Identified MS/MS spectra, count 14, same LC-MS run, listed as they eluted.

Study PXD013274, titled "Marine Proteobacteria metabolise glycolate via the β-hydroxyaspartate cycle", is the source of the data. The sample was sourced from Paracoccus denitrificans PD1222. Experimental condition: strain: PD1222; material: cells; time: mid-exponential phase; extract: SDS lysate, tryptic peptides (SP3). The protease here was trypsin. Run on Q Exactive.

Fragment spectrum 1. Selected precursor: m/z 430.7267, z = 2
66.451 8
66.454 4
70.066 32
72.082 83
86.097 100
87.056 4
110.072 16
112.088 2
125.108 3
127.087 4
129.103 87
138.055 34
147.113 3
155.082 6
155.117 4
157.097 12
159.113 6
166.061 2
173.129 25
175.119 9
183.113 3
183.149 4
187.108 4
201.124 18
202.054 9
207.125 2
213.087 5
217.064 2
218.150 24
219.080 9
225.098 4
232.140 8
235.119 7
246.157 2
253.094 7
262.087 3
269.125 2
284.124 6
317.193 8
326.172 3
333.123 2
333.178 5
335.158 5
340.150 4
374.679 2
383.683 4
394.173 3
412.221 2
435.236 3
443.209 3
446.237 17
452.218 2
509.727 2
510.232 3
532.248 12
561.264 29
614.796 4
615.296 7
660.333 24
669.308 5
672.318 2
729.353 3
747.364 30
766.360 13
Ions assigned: immonium L/I (86.097), immonium V (72.082), y7 (747.364), y5 (561.264), a2 (173.129), y6 (660.333), b2 (201.124), y4 (446.237), y1 (175.119), y3 (317.193), b6 (615.296), internal SV-CO (159.113), internal SV (187.108), b2-H2O (183.113), y7-H2O (729.353), y2 (246.157), immonium R-NH3 (112.088)
Best hit: LSVDEAAR
How sure: near certain, 99%
Formula: C35H61N11O14
Precursor mass error: -1.3 ppm
Explained intensity: 48%
Protein: Phosphoribosylformylglycinamidine cyclo-ligase (purM, A1B8Z8)
Precursor neutral mass: 859.439 Da

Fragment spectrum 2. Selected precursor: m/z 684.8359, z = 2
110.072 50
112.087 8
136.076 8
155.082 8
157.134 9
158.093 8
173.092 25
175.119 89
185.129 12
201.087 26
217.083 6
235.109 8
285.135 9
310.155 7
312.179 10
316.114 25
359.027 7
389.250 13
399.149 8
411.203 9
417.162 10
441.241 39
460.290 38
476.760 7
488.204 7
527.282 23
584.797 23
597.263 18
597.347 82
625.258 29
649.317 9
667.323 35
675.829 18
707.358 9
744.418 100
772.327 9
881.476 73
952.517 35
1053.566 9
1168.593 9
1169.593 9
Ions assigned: y6 (744.418), y1 (175.119), y5 (597.347), y7 (881.476), immonium H (110.072), y7^2 (441.241), y4 (460.290), y8 (952.517), b6 (625.258), b2 (201.087), a2 (173.092), b3 (316.114), y9^2 (527.282), y10^2 (584.797), prec-H2O^2 (675.829), a6 (597.263), y3 (389.250), b4 (417.162), y10 13C (1169.593), y10 (1168.593), internal HF (285.135), b7 (772.327), y9 (1053.566), y11^2 (649.317), immonium R-NH3 (112.087), b4-H2O (399.149), y1-NH3 (158.093), y8^2 (476.760), b5 (488.204), internal DT (217.083)
Best hit: AEDTAHFHATLR
How sure: near certain, 99%
Formula: C59H89N19O19
Precursor mass error: -0.7 ppm
Explained intensity: 87%
Protein: coproporphyrinogen oxidase (Pden_1752, A1B2V5)
Precursor neutral mass: 1367.657 Da

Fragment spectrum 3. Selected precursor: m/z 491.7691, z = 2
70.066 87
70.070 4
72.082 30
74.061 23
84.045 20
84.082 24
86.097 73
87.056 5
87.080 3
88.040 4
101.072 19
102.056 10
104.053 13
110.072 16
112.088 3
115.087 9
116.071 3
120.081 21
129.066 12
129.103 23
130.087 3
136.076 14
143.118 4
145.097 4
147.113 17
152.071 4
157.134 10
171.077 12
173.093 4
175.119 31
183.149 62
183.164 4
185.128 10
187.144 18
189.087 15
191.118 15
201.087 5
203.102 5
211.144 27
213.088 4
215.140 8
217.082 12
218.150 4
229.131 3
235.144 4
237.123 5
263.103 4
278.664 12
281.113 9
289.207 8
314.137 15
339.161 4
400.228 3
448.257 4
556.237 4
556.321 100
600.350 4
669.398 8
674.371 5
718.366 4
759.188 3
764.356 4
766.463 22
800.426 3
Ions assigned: y5 (556.321), immonium P (70.066), immonium L/I (86.097), internal PL-CO (183.149), y1 (175.119), immonium V (72.082), internal PL (211.144), a1 (74.061), y7 (766.463), immonium Q-NH3 (84.045), immonium Q (101.072), a2 (189.087), b3 (314.137), b2 (217.082), y5^2 (278.664), y6 (669.398), internal DP (213.088), immonium D (88.040), immonium R-NH3 (112.088)
Best hit: TDPLPGQVR
How sure: near certain, 98%
Formula: C42H71N13O14
Precursor mass error: -0.7 ppm
Explained intensity: 62%
Protein: DSBA oxidoreductase (Pden_0952, A1B0L9)
Precursor neutral mass: 981.524 Da

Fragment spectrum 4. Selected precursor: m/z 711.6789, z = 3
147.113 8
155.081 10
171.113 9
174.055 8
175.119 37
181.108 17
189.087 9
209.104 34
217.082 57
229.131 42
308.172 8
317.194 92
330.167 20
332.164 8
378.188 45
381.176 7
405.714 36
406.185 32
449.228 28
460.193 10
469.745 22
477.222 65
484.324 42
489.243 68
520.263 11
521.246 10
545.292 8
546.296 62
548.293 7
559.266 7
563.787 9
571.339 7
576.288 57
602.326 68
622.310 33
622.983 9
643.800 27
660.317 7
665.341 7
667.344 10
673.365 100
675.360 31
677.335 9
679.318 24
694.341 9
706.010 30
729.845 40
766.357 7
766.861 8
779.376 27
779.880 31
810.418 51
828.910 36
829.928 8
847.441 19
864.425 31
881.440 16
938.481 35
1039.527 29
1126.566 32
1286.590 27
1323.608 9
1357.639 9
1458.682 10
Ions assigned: y7 (673.365), y3 (317.194), y6 (602.326), y5 (489.243), b5 (477.222), b6 (576.288), y8 (810.418), a4 (378.188), y2-NH3 (229.131), y15^2 (729.845), y1 (175.119), y8^2 (405.714), y17^2 (828.910), y10 (938.481), internal HA (209.104), y19^3 (622.310), b4 (406.185), y12 (1126.566), y16^2 13C (779.880), y18^2 (864.425), b7 (675.360), prec-NH3^3 (706.010), y11 (1039.527), a5 (449.228), y16^2 (779.376), y13^2 (643.800), y13 (1286.590), y14^2 (679.318), y10^2 (469.745), b9 (847.441), internal HA-CO (181.108), y11^2 (520.263), y15 (1458.682), b5-NH3 (460.193), b2 (155.081), b14 (1323.608), internal AV (171.113), internal ST (189.087), y14 (1357.639), y12^2 (563.787), b16^2 13C (766.861), internal HAV (308.172), a6 (548.293), b6-NH3 (559.266), b16^2 (766.357)
Best hit: GPNHAVVTAC[Carbamidomethyl]STGAHAIGDAAR
How sure: near certain, 99%
Formula: C87H141N31O30S
Precursor mass error: -1.5 ppm
Explained intensity: 81%
Protein: 3-oxoacyl-[acyl-carrier-protein] synthase 2 (Pden_2904, A1B644)
Precursor neutral mass: 2132.015 Da

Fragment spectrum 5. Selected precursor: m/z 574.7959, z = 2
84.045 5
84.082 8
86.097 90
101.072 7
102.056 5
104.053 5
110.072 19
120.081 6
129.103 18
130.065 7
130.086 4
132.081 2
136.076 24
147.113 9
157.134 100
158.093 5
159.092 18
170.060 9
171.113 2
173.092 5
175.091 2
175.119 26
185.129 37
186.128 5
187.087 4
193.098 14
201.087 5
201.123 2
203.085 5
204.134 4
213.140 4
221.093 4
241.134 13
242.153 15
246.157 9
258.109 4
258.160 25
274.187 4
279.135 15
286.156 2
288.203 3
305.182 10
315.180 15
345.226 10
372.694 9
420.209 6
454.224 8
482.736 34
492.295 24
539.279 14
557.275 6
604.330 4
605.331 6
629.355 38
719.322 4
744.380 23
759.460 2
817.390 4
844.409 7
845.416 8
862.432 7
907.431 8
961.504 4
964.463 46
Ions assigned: a2 (157.134), immonium L/I (86.097), y8 (964.463), y5 (629.355), b2 (185.129), y8^2 (482.736), y1 (175.119), y4 (492.295), immonium Y (136.076), y6 (744.380), immonium H (110.072), y5^2 (315.180), b3 (242.153), y9^2 (539.279), internal GY-CO (193.098), y3 (345.226), y6^2 (372.694), y2 (246.157), y7^2 (454.224), immonium F (120.081), y1-NH3 (158.093), internal GY (221.093), internal LG (171.113)
Best hit: ALGYDHFVAR
How sure: near certain, 99%
Formula: C53H77N15O14
Precursor mass error: -0.2 ppm
Explained intensity: 67%
Protein: Exodeoxyribonuclease III Xth (Pden_2372, A1B4L8)
Precursor neutral mass: 1147.577 Da

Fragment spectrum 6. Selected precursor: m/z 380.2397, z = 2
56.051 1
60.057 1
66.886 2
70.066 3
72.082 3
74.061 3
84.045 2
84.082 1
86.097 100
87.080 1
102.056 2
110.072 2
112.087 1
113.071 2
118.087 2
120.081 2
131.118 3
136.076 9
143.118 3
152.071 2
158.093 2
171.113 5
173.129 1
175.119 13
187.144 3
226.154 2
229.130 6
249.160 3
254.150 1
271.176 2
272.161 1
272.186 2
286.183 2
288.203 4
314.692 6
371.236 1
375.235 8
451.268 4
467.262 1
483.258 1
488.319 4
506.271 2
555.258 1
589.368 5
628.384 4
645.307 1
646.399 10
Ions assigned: immonium L/I (86.097), y1 (175.119), y3 (375.235), y6-H2O^2 (314.692), b2 (171.113), y5 (589.368), y6-H2O (628.384), y4 (488.319), y2 (288.203), a2 (143.118), immonium T (74.061), y1-NH3 (158.093), y2-NH3 (271.176), y5-H2O^2 (286.183), b3 (272.161), prec-H2O^2 (371.236), b3-H2O (254.150), immonium R-NH3 (112.087)
Best hit: LGTLSIR
How sure: near certain, 99%
Formula: C33H62N10O10
Precursor mass error: -0.3 ppm
Explained intensity: 69%
Protein: Glutamate--tRNA ligase 1 (gltX1, A1B0F1)
Precursor neutral mass: 758.465 Da

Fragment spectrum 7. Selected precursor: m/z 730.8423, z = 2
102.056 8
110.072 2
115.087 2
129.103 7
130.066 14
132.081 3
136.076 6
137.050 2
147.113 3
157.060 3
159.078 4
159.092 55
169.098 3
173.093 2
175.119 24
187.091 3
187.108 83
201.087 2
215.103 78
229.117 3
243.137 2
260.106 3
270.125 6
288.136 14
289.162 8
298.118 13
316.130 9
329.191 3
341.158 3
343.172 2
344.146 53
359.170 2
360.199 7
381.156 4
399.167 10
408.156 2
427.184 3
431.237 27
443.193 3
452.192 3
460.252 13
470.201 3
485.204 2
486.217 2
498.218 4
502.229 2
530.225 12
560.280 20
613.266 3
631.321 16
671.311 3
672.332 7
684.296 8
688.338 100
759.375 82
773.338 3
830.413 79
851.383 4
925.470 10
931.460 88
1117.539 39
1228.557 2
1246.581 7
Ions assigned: y7 (688.338), y10 (931.460), a2 (187.108), y8 (759.375), y9 (830.413), b2 (215.103), immonium W (159.092), b3 (344.146), y11 (1117.539), y4 (431.237), y1 (175.119), y5 (560.280), y6 (631.321), internal WT (288.136), internal EW-H2O (298.118), b4 (530.225), internal EW (316.130), y2 (289.162), immonium E (102.056), b6-H2O (684.296), y12 (1246.581), y3 (360.199), internal WT-H2O (270.125), internal VE (229.117), b5-H2O (613.266), internal WTA-H2O (341.158), y7-NH3 (671.311), a4 (502.229), internal WTA (359.170), y3-NH3 (343.172), internal AE (201.087), internal TA (173.093)
Best hit: DVEWTAAGAEAANR
How sure: near certain, 99%
Formula: C61H93N19O23
Precursor mass error: +0.6 ppm
Explained intensity: 86%
Protein: Leucine--tRNA ligase (leuS, A1B5Q5)
Precursor neutral mass: 1459.670 Da

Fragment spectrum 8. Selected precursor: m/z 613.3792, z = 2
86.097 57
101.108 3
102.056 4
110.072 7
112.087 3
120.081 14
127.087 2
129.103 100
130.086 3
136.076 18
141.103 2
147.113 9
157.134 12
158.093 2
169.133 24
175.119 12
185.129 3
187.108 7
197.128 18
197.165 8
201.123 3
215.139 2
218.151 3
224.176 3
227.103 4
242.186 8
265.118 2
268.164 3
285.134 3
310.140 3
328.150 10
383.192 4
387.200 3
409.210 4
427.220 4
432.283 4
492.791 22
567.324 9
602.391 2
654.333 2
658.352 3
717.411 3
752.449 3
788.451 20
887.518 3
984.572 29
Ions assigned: y1-H2O (129.103), immonium L/I (86.097), y10 (984.572), y10^2 (492.791), y8 (788.451), y1 (147.113), b2 (242.186), internal PVAD (383.192), y4 (432.283), y7 (717.411), y2 (218.151), b2-H2O (224.176), internal PVA (268.164), y2-NH3 (201.123), y1-NH3 (130.086), y9 (887.518), a1 (101.108), y6 (602.391)
Best hit: KLPVADAVTLAK
How sure: near certain, 99%
Formula: C56H100N14O16
Precursor mass error: -0.3 ppm
Explained intensity: 60%
Protein: PTS system fructose subfamily IIA component (Pden_2849, A1B5Y9)
Precursor neutral mass: 1224.744 Da

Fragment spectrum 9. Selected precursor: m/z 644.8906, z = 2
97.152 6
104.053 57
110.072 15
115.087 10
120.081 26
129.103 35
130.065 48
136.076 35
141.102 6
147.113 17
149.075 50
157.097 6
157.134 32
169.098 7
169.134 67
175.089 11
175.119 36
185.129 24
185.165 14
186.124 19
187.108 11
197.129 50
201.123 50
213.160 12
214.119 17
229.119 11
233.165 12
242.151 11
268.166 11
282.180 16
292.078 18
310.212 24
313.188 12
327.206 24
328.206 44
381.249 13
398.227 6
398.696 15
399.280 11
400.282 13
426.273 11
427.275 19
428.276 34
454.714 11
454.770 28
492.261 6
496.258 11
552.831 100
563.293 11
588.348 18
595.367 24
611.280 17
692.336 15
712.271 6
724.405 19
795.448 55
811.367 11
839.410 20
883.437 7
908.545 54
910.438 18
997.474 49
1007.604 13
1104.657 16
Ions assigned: y10^2 (552.831), y7 (795.448), y8 (908.545), y1 (175.119), a2 (157.134), y8^2 (454.770), internal PVL (310.212), b2 (185.129), y5 (595.367), y6 (724.405), y11^2 (588.348), b3 (282.180), y10 (1104.657), immonium H (110.072), y9 (1007.604), b4 (381.249), internal APV (268.166), y7^2 (398.227)
Best hit: LAPVLAEHVLAR
How sure: near certain, 99%
Formula: C59H101N17O15
Precursor mass error: +0.3 ppm
Explained intensity: 34%
Protein: Putative NAD(P)H nitroreductase (Pden_2175, A1B423)
Precursor neutral mass: 1287.767 Da
Probable co-eluting peptide: MC[Carbamidomethyl]SAFETWTR (2+, m/z 644.78): b2 (292.078), y4 (563.293), y5 (692.336), y6 (839.410), y7 (910.438), y8 (997.474)

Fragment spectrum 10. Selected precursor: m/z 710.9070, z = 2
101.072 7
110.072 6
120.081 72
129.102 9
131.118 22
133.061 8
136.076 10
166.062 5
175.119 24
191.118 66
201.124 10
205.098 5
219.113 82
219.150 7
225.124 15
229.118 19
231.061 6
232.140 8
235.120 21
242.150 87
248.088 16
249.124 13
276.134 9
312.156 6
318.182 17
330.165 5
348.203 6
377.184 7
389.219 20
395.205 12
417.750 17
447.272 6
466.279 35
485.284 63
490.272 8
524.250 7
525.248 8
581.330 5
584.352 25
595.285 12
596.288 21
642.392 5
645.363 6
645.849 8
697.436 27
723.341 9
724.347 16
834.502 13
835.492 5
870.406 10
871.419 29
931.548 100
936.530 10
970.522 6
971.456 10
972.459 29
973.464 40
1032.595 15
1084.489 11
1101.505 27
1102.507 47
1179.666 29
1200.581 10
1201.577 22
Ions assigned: y8 (931.548), b2 (242.150), immonium F (120.081), y4 (485.284), y8^2 (466.279), y10 (1179.666), y6 (697.436), y5 (584.352), y1 (175.119), internal PH (235.120), b3 (389.219), y7^2 (417.750), y9 (1032.595), b2-NH3 (225.124), internal FT (249.124), y7 (834.502), b8 (936.530), internal QF (276.134), y11-NH3^2 (645.849), b4 (490.272), internal QFT (377.184), immonium Q (101.072), immonium H (110.072), internal PHLV (447.272), y11-H2O^2 (645.363), internal PHL (348.203), y10-H2O^2 (581.330)
Best hit: IQFTPHLVPVNR
How sure: near certain, 99%
Formula: C66H105N19O16
Precursor mass error: +0.5 ppm
Explained intensity: 51%
Protein: N-acetyl-gamma-glutamyl-phosphate reductase (argC, A1B2K9)
Precursor neutral mass: 1419.799 Da
Probable co-eluting peptide: AFVETFQAEYGR (2+, m/z 709.34): b2 (219.113), y2 (232.140), b3 (318.182), y3 (395.205), y4 (524.250), y5 (595.285), y6 (723.341), y7 (870.406), y8 (971.456)

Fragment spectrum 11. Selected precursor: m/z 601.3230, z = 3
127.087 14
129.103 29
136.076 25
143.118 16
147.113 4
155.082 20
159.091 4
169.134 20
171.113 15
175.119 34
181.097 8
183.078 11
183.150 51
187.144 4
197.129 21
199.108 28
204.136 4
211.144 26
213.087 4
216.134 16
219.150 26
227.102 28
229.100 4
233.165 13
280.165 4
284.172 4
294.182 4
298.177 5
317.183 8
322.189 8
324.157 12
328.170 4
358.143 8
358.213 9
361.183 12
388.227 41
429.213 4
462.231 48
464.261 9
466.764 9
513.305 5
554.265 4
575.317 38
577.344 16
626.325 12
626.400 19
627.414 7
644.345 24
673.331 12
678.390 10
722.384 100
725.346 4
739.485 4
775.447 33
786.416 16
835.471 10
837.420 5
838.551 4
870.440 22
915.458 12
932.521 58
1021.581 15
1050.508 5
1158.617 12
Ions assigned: y6 (722.384), y8 (932.521), internal PI-CO (183.150), y4 (462.231), y5 (575.317), y1 (175.119), internal PE (227.102), b2-NH3 (199.108), internal PI (211.144), b6 (644.345), b8 (870.440), internal PV (197.129), internal PV-CO (169.134), b2 (216.134), y10 (1158.617), internal PEP (324.157), y3 (361.183), y7 (835.471), y8^2 (466.764), internal PIF (358.213), b3 (317.183), y3^2 (181.097), internal MPE (358.143), b5 (513.305), internal TPV (298.177), internal TPV-H2O (280.165), internal PVM (328.170), internal PVMPE (554.265), internal MP (229.100)
Best hit: SKTPVMPEPIFITGER
How sure: near certain, 99%
Formula: C81H132N20O24S
Precursor mass error: +1.5 ppm
Explained intensity: 59%
Protein: DNA gyrase subunit B (gyrB, A1AZ36)
Precursor neutral mass: 1800.947 Da

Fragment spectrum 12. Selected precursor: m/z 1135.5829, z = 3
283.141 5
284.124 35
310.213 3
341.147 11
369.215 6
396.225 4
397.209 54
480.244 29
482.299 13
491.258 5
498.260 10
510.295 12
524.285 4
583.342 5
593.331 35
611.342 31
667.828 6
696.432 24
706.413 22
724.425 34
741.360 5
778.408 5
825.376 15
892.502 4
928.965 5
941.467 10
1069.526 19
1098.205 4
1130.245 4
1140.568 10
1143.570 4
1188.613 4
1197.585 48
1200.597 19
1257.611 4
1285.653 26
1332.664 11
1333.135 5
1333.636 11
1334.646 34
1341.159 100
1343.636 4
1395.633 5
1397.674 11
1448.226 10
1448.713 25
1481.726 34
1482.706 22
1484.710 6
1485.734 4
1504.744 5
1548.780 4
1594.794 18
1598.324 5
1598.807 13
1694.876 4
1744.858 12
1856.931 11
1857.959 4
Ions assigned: y25^2 (1341.159), b4 (397.209), y12 (1197.585), b6-H2O (593.331), internal PGE (284.124), b7 (724.425), y13 (1334.646), y14 (1481.726), b6 (611.342), b28-H2O^2 (1448.713), a7 (696.432), b7-H2O (706.413), y10 (1069.526), y15 (1594.794), a5 (482.299), b5 (510.295), y26^2 (1397.674), y25-NH3^2 (1332.664), y17 (1856.931), internal PGELT (498.260), y27^2 (1448.226), y8 (941.467), y11 (1140.568), y13^2 (667.828), a4 (369.215), y17^2 (928.965), y4 (491.258), y14^2 (741.360), internal PAN (283.141), y7 (778.408), y28^2 (1504.744), a6 (583.342), b23-NH3^2 (1188.613), internal LPAN (396.225), b15 (1548.780), b9 (892.502), internal PANIQ (524.285)
Best hit: LPGELTLPANIQEGDYVIFHGAGAYSTVTNTR
How sure: very likely, 90%
Formula: C152H234N40O49
Precursor mass error: +6.5 ppm
Explained intensity: 76%
Protein: ornithine decarboxylase (Pden_2321, A1B4G8)
Precursor neutral mass: 3403.727 Da

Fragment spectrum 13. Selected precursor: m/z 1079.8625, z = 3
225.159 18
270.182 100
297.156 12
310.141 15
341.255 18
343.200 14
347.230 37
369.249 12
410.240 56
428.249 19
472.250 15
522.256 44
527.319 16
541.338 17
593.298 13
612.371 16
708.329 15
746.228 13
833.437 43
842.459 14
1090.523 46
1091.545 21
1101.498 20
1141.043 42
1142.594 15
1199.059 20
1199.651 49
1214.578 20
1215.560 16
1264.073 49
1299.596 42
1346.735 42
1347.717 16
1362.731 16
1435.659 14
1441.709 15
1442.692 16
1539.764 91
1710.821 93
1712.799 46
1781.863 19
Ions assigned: b3 (270.182), y15 (1710.821), y23^2 (1264.073), y20^2 (1090.523), y21^2 (1141.043), y24^2 (1299.596), y3 (347.230), y16 (1781.863), a4 (341.255), b6 (527.319), b23^2 (1142.594), y12 (1441.709), y6 (708.329), internal DKV (343.200), y5 (593.298), y5^2 (297.156), b4 (369.249)
Best hit: VGIVSALAMDTPETAAPGDKVIFMDDMDSLK
How sure: very likely, 90%
Formula: C140H229N33O48S3
Precursor mass error: +0.1 ppm
Explained intensity: 46%
Protein: 5'-Nucleotidase domain protein (Pden_2882, A1B622)
Precursor neutral mass: 3236.566 Da

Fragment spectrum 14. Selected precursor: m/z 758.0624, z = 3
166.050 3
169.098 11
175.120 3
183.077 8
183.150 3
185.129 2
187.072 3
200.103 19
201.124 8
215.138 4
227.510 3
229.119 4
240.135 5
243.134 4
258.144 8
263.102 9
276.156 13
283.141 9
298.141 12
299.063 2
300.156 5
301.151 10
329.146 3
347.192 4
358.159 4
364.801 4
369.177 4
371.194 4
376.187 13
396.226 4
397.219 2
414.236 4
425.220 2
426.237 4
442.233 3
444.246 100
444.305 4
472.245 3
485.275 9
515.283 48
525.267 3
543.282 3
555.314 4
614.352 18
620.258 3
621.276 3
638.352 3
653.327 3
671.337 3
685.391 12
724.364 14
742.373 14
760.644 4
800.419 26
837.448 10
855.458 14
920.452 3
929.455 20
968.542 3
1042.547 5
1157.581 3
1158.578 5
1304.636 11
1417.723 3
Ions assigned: y4 (444.246), y5 (515.283), y8 (800.419), y9 (929.455), b2 (200.103), y6 (614.352), b8-H2O (724.364), b9 (855.458), b8 (742.373), internal IFD (376.187), y2 (276.156), internal PAE (298.141), y7 (685.391), internal AP (169.098), y12 (1304.636), b9-H2O (837.448), b3 (301.151), b3-H2O (283.141), b5 (485.275), internal FD (263.102), internal DL-CO (201.124), y5^2 (258.144), b2-NH3 (183.077), y10 (1042.547), internal APA (240.135), internal DAI (300.156), b4-H2O (396.226), internal APAE (369.177), internal DLE (358.159), y3 (347.192), y4-H2O (426.237), internal DL (229.119), internal LE (243.134), b4 (414.236), internal TL (215.138), internal LAAD (371.194), b7 (671.337), b10 (968.542), internal AADA (329.146), y13 (1417.723), internal AD (187.072), b7-H2O (653.327), internal LA (185.129)
Best hit: AQTLAADAIIFDLEDAVAPAEK
How sure: near certain, 99%
Formula: C101H162N24O35
Precursor mass error: +0.8 ppm
Explained intensity: 88%
Protein: Citryl-CoA lyase (Pden_0563, A1AZI1)
Precursor neutral mass: 2271.165 Da